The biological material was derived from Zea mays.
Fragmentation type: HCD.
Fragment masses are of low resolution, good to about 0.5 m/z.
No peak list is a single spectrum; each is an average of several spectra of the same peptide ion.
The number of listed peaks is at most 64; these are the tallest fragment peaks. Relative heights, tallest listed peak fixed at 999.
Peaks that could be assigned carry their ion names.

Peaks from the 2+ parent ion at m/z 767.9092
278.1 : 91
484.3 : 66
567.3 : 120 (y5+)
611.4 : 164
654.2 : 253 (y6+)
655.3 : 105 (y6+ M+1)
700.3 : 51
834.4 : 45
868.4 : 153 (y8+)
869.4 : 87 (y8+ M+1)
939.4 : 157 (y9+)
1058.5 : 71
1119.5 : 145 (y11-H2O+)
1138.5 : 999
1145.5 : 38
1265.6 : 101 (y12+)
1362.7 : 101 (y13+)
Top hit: TAPKPTATLSFDGTK (confidence 0.90)
PTMs: none | Chemical formula: C68H111N17O23 | Matched intensity: 45% | Stretches of unproven order: T1-A2, K4-T6, T8-L9, F11-K15